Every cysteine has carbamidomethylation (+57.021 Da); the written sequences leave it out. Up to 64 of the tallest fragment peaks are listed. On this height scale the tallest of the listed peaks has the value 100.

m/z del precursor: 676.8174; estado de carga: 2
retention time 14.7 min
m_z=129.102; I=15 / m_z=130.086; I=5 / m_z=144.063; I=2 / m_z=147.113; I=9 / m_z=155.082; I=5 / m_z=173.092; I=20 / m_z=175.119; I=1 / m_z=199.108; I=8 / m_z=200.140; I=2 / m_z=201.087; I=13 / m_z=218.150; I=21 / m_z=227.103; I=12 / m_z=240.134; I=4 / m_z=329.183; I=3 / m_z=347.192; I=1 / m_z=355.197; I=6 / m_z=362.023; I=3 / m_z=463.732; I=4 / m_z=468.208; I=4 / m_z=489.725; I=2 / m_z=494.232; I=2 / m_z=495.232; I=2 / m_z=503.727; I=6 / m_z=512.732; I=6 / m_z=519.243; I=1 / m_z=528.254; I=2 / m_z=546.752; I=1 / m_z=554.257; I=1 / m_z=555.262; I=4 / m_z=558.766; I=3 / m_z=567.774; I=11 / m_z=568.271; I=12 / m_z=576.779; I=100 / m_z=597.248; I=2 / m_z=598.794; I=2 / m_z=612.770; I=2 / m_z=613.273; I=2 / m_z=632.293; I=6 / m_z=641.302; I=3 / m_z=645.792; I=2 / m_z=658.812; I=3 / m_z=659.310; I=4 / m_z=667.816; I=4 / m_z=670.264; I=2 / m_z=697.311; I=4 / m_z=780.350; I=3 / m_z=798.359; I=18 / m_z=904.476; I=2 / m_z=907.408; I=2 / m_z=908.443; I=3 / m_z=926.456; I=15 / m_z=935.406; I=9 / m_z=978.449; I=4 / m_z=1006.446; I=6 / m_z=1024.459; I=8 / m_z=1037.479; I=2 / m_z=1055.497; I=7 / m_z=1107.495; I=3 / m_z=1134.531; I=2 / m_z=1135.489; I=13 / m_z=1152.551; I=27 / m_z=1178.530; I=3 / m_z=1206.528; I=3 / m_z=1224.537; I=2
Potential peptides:
1. AEPEKTEGAAEAK plus a sodium ion in place of a proton (+21.982 Da), site not determined - very likely
Species: Homo sapiens
Ion assignments:
m_z=129.102; I=15; annotation=y1-18 / m_z=130.086; I=5; annotation=y1-17 / m_z=144.063; I=2; annotation=unknown / m_z=147.113; I=9; annotation=y1 / m_z=155.082; I=5; annotation=unknown / m_z=173.092; I=20; annotation=a2 / m_z=175.119; I=1; annotation=unknown / m_z=199.108; I=8; annotation=int. EP-28 / m_z=200.140; I=2; annotation=y2-18 / m_z=201.087; I=13; annotation=b2 / m_z=218.150; I=21; annotation=y2 / m_z=227.103; I=12; annotation=int. EP / m_z=240.134; I=4; annotation=unknown / m_z=329.183; I=3; annotation=y3-18 / m_z=347.192; I=1; annotation=y3 / m_z=355.197; I=6; annotation=int. PEK / m_z=362.023; I=3; annotation=unknown / m_z=463.732; I=4; annotation=y9(2+) / m_z=468.208; I=4; annotation=b9(2+) / m_z=489.725; I=2; annotation=unknown / m_z=494.232; I=2; annotation=unknown / m_z=495.232; I=2; annotation=unknown / m_z=503.727; I=6; annotation=b10(2+) / m_z=512.732; I=6; annotation=unknown / m_z=519.243; I=1; annotation=y10-18(2+) / m_z=528.254; I=2; annotation=y10(2+) / m_z=546.752; I=1; annotation=unknown / m_z=554.257; I=1; annotation=unknown / m_z=555.262; I=4; annotation=unknown / m_z=558.766; I=3; annotation=unknown / m_z=567.774; I=11; annotation=y11-18(2+) / m_z=568.271; I=12; annotation=y11-17(2+) / m_z=576.779; I=100; annotation=y11(2+) / m_z=597.248; I=2; annotation=unknown / m_z=598.794; I=2; annotation=unknown / m_z=612.770; I=2; annotation=unknown / m_z=613.273; I=2; annotation=unknown / m_z=632.293; I=6; annotation=y12-18(2+) / m_z=641.302; I=3; annotation=y12(2+) / m_z=645.792; I=2; annotation=unknown / m_z=658.812; I=3; annotation=unknown / m_z=659.310; I=4; annotation=unknown / m_z=667.816; I=4; annotation=precursor-18(2+) / m_z=670.264; I=2; annotation=unknown / m_z=697.311; I=4; annotation=y7 / m_z=780.350; I=3; annotation=y8-18 / m_z=798.359; I=18; annotation=y8 / m_z=904.476; I=2; annotation=unknown / m_z=907.408; I=2; annotation=a9 / m_z=908.443; I=3; annotation=y9-18 / m_z=926.456; I=15; annotation=y9 / m_z=935.406; I=9; annotation=b9 / m_z=978.449; I=4; annotation=a10 / m_z=1006.446; I=6; annotation=b10 / m_z=1024.459; I=8; annotation=unknown / m_z=1037.479; I=2; annotation=y10-18 / m_z=1055.497; I=7; annotation=y10 / m_z=1107.495; I=3; annotation=a11 / m_z=1134.531; I=2; annotation=y11-18 / m_z=1135.489; I=13; annotation=b11 / m_z=1152.551; I=27; annotation=y11 / m_z=1178.530; I=3; annotation=a12 / m_z=1206.528; I=3; annotation=b12 / m_z=1224.537; I=2; annotation=unknown

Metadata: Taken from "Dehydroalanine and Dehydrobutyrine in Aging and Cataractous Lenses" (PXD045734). Sample source (organism): Homo sapiens. Sample conditions: material: lens fiber cells; extract: urea-insoluble fraction. Protease: trypsin. Mass spectrometer Q Exactive, fragmentation HCD.